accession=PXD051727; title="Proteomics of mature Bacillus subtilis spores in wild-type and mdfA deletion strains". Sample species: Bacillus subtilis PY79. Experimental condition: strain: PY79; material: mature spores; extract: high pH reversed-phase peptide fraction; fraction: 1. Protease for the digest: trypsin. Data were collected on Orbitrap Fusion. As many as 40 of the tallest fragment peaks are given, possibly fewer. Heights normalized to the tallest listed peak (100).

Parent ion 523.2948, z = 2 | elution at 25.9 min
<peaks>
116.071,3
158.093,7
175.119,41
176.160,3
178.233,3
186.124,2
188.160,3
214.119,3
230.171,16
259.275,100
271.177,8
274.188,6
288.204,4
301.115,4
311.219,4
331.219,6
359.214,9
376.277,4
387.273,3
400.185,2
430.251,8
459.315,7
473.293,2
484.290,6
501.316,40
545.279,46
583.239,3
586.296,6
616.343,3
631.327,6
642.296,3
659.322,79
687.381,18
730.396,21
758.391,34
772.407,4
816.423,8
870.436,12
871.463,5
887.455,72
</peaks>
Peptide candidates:
#1 [TMT6plex]-EADNVLR [99%]
PTMs: a TMT 6/10/11-plex tag on the N-terminus; Precursor error: -1.5 ppm; Intensity explained: 60%; Cleavages seen: 6 of 6; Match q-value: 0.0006; Protein match: Cell division protein FtsZ (ftsZ, P17865); Location: 185-191; Measured neutral mass: 1044.575 Da; Order not fixed by the main ion series: none
Interpreted peaks:
175.119,y1
288.204,y2
387.273,y3
501.316,y4
616.343,y5
687.381,y6
359.214,b1
430.251,b2
545.279,b3
659.322,b4
758.391,b5
158.093,y1-NH3
271.177,y2-NH3
484.290,y4-NH3
642.296,b4-NH3
331.219,a1
631.327,a4
730.396,a5
186.124,int. NV-CO
214.119,int. NV
301.115,int. ADN
400.185,int. ADNV
230.171,cleaved tag